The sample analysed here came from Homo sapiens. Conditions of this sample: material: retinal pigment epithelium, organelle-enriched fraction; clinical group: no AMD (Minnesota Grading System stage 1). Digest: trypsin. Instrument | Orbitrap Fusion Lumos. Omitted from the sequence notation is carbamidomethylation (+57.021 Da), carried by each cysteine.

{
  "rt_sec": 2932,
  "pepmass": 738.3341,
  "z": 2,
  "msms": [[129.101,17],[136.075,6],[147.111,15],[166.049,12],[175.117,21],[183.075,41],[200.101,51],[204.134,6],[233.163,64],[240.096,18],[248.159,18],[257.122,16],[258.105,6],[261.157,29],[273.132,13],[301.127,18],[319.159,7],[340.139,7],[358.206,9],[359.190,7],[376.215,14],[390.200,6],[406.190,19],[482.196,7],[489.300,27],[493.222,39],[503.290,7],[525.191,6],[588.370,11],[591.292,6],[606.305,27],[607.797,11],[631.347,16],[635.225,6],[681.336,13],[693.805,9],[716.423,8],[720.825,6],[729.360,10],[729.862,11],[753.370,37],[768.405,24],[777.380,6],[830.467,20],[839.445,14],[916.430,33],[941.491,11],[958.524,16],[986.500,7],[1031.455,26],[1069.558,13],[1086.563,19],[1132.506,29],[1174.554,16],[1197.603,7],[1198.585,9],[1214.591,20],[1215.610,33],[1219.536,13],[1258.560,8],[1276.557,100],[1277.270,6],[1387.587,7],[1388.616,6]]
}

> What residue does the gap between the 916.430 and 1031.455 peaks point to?
The distance between the peaks is 115.025, which fits the residue mass of aspartate (D), 115.027.

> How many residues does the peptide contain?
It has 14 residues.

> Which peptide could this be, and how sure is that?
AQGSTDYFLSSGDK, 99%

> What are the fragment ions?
mz,ion
147.11,y1 +K
319.16,y3 +GD
406.19,y4 +S
493.22,y5 +S
606.31,y6 +L
753.37,y7 +F
916.43,y8 +Y
1031.46,y9 +D
1132.51,y10 +T
1219.54,y11 +S
1276.56,y12 +G
200.10,b2 +AQ
257.12,b3 +G
129.10,y1-H2O
1387.59,y13-NH3
693.81,y13-H2O++
183.08,b2-NH3
240.10,b3-NH3
233.16,int FL-CO
261.16,int FL
136.08,imm(Y)

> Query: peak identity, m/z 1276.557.
mz=1276.557; ion=y12; description=the last 12 residues (GSTDYFLSSGDK), charge 1+

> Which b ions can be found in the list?
b2 and b3.